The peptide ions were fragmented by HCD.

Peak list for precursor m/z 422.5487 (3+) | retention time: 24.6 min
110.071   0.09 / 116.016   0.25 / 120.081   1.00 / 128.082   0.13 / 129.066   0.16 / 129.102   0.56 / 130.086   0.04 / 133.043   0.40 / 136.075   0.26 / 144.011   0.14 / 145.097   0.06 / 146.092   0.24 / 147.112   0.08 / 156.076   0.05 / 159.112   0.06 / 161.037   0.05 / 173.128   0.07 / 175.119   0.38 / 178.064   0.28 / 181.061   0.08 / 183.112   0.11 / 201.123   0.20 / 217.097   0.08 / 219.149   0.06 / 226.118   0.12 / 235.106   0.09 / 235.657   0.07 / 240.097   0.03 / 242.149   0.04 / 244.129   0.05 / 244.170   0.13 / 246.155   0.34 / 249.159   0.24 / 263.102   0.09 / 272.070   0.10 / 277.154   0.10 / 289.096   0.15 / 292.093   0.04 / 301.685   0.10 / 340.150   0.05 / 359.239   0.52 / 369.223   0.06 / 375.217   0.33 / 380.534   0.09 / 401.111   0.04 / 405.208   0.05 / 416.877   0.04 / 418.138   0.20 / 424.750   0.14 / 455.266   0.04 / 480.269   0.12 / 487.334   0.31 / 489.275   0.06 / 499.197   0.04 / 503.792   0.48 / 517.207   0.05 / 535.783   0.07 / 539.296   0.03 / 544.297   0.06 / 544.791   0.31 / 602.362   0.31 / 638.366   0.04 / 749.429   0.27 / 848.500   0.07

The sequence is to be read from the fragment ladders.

Since the precursor at m/z 422.5487 has charge 3+, its neutral mass is 1264.624 Da.

y series, reading in from the C-terminus, initial value water plus a proton (19.018):
y1 175.119: +156.101 = R
y2 246.155: +71.036 = A
y3 359.239: +113.084 = L/I
y4 487.334: +128.095 = K
y5 602.362: +115.028 = D
y6 749.429: +147.067 = F
y7 848.500: +99.071 = V
Final y -> MH+: 417.13 = a gap (residues unknown)

b series | from N-terminus | start H+ (1.007):
b2 289.096: +288.089 = tentatively C(+57.02) + Q, order unknown
b3 418.138: +129.042 = E
b4 517.207: +99.069 = V

From these steps alone: {288.089}EVFDKLAR. Read L as L or I.

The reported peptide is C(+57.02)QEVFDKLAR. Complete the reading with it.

C(+57.02)Q accounts for the 288.089 gap (calc. 288.089).
Peptide mass: 1264.623 Da (calculated).

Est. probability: 99%
Ion assignments: 120.081: immonium F, 133.043: a1+, 175.119: y1+, 235.106: internal FD-CO, 235.657: y4-NH3++, 244.129: internal DK, 244.170: y4++, 246.155: y2+, 263.102: internal FD, 272.070: b2-NH3+, 289.096: b2+, 301.685: y5++, 359.239: y3+, 375.217: y6++, 401.111: b3-NH3+, 418.138: b3+, 424.750: y7++, 480.269: y8-H2O++, 487.334: y4+, 489.275: y8++, 499.197: b4-H2O+, 517.207: b4+, 544.297: y9-H2O++, 544.791: y9-NH3++, 602.362: y5+, 749.429: y6+, 848.500: y7+